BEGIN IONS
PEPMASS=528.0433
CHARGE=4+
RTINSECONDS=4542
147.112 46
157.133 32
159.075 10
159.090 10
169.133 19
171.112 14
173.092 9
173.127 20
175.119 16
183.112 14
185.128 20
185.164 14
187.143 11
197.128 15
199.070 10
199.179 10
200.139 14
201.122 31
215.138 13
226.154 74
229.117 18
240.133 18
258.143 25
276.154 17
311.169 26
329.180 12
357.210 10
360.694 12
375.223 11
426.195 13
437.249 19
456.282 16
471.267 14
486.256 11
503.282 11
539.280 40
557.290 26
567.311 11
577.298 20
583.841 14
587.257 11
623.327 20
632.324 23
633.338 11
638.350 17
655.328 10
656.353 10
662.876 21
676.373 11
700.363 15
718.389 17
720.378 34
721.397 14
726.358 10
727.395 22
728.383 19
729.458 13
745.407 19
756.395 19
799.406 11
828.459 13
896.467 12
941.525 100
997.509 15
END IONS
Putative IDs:
#1 EAKDLVESAPKPVLEQVEK	99%
Chemical formula: C93H157N23O32; Error: +3.6 ppm; Matched intensity: 62%; Bonds covered: 14 of 18; Order not shown by the fragments: E1-K3, D4-L5, S8-A9
Matched peaks:
y1 147.112
int. SA 159.075
int. PV-CO 169.133
a2 173.092
int. PV 197.128
int. AK 200.139
int. DL-CO 201.122
int. PK 226.154
int. DL 229.117
y2-H2O 258.143
y2 276.154
b3-H2O 311.169
b3 329.180
y9+++ 357.210
y3 375.223
b4-H2O 426.195
int. KDLV 456.282
y8++ 471.267
y4-NH3 486.256
y4 503.282
b5-H2O 539.280
b5 557.290
int. PVLEQ 567.311
y10++ 583.841
y5 632.324
b12++ 633.338
b6-H2O 638.350
b6 656.353
y12++ 662.876
y13-H2O++ 718.389
y13++ 727.395
y6-NH3 728.383
y6 745.407
y8 941.525

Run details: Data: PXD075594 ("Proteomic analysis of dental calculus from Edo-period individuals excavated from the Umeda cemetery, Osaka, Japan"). Recorded for this sample: organism: Homo sapiens; material: dental calculus (archaeological). Peptides were generated by digestion with trypsin. Mass spectrometer Q Exactive Plus, fragmentation HCD.